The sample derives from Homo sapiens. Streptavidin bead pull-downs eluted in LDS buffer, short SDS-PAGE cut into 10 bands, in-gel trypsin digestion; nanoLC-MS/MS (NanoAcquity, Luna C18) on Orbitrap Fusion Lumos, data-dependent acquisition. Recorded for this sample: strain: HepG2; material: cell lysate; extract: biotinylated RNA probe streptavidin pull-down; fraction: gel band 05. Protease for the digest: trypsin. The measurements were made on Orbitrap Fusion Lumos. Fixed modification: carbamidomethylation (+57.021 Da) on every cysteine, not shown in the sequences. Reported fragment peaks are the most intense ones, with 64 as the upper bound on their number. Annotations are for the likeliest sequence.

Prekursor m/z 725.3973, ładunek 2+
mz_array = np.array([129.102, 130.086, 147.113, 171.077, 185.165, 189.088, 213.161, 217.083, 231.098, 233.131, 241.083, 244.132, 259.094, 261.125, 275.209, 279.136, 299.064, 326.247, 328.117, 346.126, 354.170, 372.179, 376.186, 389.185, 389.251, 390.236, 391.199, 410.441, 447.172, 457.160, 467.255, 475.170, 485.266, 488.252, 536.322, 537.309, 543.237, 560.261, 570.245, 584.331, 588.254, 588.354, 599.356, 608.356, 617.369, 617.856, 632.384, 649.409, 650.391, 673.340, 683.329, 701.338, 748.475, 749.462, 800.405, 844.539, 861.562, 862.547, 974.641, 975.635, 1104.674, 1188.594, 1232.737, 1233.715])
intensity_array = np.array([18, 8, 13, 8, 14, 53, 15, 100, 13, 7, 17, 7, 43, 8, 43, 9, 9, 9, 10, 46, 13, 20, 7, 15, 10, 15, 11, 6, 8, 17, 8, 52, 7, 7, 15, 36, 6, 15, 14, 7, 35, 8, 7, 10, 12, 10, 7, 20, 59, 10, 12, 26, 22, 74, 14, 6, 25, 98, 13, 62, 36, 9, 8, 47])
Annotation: 147.113 = y1 +K, 275.209 = y2 +K, 390.236 = y3 +N(deam), 537.309 = y4 +F, 650.391 = y5 +I, 749.462 = y6 +V, 862.547 = y7 +L, 975.635 = y8 +L, 1104.674 = y9 +E, 1233.715 = y10 +E, 617.369 = y10(2+), 217.083 = b2 +SE, 346.126 = b3 +E, 475.170 = b4 +E, 588.254 = b5 +L, 701.338 = b6 +L, 800.405 = b7 +V, 129.102 = y1-H2O, 130.086 = y1-NH3, 608.356 = y10-H2O(2+), 328.117 = b3-H2O, 457.160 = b4-H2O, 570.245 = b5-H2O, 683.329 = b6-H2O, 189.088 = a2, 447.172 = a4, 560.261 = a5, 673.340 = a6, 185.165 = int LV-CO, 213.161 = int LV, 231.098 = int EE-CO, 241.083 = int EE-H2O, 244.132 = int N(deam)K, 259.094 = int EE, 326.247 = int LLV, 354.170 = int EEL-H2O, 372.179 = int EEL, 376.186 = int IFN(deam), 391.199 = int FN(deam)K, 485.266 = int EELL
What it could be: {"SEEELLVIFN(deam)KK": "99%"}
Elemental formula: C66H108N14O22
Calculated mass: 1448.7763 Da
Matched intensity: 82%
Source protein: Cell growth-regulating nucleolar protein (LYAR, Q9NX58)
Species: Homo sapiens
Measured neutral mass: 1448.780 Da
Order not shown by the fragments: S1-E2